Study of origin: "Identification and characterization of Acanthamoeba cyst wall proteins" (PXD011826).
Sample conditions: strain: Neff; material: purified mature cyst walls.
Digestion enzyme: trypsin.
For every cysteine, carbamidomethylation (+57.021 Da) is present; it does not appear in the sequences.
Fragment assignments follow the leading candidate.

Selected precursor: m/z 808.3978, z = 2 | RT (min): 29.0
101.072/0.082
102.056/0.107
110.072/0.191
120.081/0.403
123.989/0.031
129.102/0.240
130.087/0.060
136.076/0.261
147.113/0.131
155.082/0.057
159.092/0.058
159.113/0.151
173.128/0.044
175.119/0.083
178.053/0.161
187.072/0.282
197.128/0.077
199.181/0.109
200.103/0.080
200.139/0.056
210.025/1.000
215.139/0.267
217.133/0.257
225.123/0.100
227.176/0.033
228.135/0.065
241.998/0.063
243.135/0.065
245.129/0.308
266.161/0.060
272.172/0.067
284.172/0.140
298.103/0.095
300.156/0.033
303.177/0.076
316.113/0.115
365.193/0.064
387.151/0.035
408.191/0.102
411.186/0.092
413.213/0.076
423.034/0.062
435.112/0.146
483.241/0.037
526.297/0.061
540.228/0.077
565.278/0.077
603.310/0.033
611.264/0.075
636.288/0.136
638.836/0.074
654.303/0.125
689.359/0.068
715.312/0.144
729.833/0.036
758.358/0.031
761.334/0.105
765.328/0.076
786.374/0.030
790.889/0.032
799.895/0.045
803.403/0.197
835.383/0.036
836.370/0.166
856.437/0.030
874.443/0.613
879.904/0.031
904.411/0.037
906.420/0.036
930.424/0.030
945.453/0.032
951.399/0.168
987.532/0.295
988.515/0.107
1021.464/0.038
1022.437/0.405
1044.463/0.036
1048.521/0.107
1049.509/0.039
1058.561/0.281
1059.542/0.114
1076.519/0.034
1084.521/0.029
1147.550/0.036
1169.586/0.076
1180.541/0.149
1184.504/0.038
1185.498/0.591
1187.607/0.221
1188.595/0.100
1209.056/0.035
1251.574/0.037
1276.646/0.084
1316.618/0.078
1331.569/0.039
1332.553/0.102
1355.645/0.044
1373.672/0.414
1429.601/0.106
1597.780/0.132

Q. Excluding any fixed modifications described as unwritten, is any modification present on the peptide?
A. Modifications to report: none.

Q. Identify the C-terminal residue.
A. That is lysine (K).

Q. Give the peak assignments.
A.
147.113 → y1
284.172 → y2
413.213 → y3
526.297 → y4
689.359 → y5
803.403 → y6
874.443 → y7
987.532 → y8
1058.561 → y9
1187.607 → y10
1373.672 → y12
243.135 → b2
300.156 → b3
129.102 → y1-H2O
130.087 → y1-NH3
266.161 → y2-H2O
786.374 → y6-NH3
856.437 → y7-H2O
1169.586 → y10-H2O
1355.645 → y12-H2O
225.123 → b2-H2O
411.186 → b4-H2O
540.228 → b5-H2O
611.264 → b6-H2O
102.056 → a1
215.139 → a2
799.895 → prec-NH3^2+
298.103 → internal GEE-H2O
316.113 → internal GEE
387.151 → internal GEEA
110.072 → immonium H
136.076 → immonium Y

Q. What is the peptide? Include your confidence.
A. ELGEEALANYLEHK (probable, 90%)

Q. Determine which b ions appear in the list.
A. b2 and b3.

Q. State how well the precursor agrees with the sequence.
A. Theory gives m/z 808.4018; the error is then -4.9 ppm.

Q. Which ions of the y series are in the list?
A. y1, y2, y3, y4, y5, y6, y7, y8, y9, y10 and y12.